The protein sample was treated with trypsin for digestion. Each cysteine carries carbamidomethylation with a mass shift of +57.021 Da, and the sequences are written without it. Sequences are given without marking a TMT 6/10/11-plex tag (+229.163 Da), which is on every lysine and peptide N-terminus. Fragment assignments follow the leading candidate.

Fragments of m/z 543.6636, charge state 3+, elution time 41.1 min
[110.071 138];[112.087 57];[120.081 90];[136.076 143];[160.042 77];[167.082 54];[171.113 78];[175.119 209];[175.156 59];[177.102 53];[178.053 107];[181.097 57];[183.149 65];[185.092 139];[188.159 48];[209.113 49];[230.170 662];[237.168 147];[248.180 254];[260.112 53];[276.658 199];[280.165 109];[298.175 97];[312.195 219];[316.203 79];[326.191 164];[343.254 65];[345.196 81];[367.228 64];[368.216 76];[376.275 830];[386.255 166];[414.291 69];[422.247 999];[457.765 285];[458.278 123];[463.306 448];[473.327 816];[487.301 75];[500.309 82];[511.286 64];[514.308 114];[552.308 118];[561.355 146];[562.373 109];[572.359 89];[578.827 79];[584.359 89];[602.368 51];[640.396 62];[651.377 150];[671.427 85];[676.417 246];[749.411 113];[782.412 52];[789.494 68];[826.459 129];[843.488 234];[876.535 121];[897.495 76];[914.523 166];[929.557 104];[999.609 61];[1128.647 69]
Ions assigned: 376.28 is y1; 473.33 is y2; 237.17 is y2 2+; 602.37 is y3; 843.49 is b6; 422.25 is b6 2+; 914.52 is b7; 457.77 is b7 2+; 514.31 is b8 2+; 578.83 is b9 2+; 584.36 is y3-H2O; 640.40 is b4-NH3; 826.46 is b6-NH3; 897.50 is b7-NH3; 171.11 is int. LG; 112.09 is imm(R-NH3); 230.17 is tag ion
Peptide call: RTLGADALEPK
Match confidence: almost certain, 99%
Molecular formula: C66[13C]8H127N17[15N]2O21
Precursor error: +1.6 ppm
Explained intensity: 48%
Precursor neutral mass: 1627.969 Da
Residues the ladder does not order: R1-D6